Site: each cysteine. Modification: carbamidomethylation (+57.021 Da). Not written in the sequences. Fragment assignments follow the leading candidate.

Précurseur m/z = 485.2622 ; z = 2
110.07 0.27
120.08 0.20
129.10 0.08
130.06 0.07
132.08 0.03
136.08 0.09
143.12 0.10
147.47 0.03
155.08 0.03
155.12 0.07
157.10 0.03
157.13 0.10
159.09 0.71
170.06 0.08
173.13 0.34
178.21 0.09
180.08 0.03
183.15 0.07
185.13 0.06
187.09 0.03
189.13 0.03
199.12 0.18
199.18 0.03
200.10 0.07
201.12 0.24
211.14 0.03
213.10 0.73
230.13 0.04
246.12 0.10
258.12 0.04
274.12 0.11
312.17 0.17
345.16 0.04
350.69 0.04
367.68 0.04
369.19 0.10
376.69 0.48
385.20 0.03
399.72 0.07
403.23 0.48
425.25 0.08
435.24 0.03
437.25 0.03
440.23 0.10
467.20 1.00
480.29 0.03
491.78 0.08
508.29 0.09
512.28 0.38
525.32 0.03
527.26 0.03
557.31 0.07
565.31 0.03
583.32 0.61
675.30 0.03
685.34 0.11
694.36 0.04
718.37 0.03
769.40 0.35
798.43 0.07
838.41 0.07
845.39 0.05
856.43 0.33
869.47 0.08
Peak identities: {"213.10": "y2 +HG", "312.17": "y3 +V", "425.25": "y4 +L", "512.28": "y5 +S", "583.32": "y6 +A", "769.40": "y7 +W", "385.20": "y7++", "856.43": "y8 +S", "201.12": "b2 +LS", "565.31": "y6-H2O", "838.41": "y8-H2O", "369.19": "b3-H2O", "440.23": "b4-H2O", "527.26": "b5-H2O", "173.13": "a2", "230.13": "int. WA-CO", "246.12": "int. SW-CO", "258.12": "int. WA", "274.12": "int. SW", "345.16": "int. SWA", "437.25": "int. SLVH", "110.07": "immonium H", "159.09": "immonium W"}
Assignment: LSWASLVHG
Estimated confidence: 0.99
Molecular formula: C45H68N12O12
Error: +1.9 ppm
Explained intensity: 53%
Cleavages seen: 7 of 8
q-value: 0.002
Measured neutral mass: 968.510 Da

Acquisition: Conditions of this sample: run type: standard; material: synthetic tryptic peptide pool. Mass spectrometer: Orbitrap Fusion ETD. Fragmentation method: HCD. The sample consists of synthetic peptides.